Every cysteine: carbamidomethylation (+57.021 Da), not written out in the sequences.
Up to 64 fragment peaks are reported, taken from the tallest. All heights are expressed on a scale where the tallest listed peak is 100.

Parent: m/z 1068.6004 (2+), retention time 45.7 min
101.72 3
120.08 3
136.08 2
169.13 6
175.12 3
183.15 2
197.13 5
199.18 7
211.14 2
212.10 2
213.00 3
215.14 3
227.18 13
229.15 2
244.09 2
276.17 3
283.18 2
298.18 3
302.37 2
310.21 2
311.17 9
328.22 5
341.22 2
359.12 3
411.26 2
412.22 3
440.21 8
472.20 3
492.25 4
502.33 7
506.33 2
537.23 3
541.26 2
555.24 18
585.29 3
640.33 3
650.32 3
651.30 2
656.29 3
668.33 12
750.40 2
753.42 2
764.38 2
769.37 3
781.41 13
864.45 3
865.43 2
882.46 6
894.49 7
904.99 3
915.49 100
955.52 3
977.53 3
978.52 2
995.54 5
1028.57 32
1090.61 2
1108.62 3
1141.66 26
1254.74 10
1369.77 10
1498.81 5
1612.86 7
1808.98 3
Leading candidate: ILTPVNEDIIIPNSDLITR, probability 50%; or IITPVNEDIIIPNSDLITR, probability 50%
These differ only by I and L, which have the same mass.
Precursor neutral mass: 2135.186 Da
Ions assigned (best match):
169.13: PV-28 internal
175.12: y1
183.15: IP-28 internal
197.13: PV internal
199.18: a2
211.14: IP internal
212.10: PN internal
215.14: LT internal
227.18: b2
244.09: NE internal
276.17: y2
298.18: TPV internal
310.21: b3-18
311.17: PVN internal
328.22: b3
359.12: NED internal
411.26: LTPV internal
412.22: TPVN internal
440.21: PVNE internal
472.20: NEDI internal
502.33: y4
506.33: b5-18
555.24: PVNED internal
640.33: PNSDLI internal
668.33: PVNEDI internal
750.40: b7-17
864.45: b8-18
865.43: b8-17
882.46: b8
904.99: y16^2
915.49: y8
955.52: y17^2
977.53: b9-18
978.52: b9-17
995.54: b9
1028.57: y9
1090.61: b10-18
1108.62: b10
1141.66: y10
1254.74: y11
1369.77: y12
1498.81: y13
1612.86: y14
1808.98: y16

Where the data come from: The origin of the sample is Legionella pneumophila. Protease used: trypsin. Spectra from Q Exactive, fragmentation method HCD.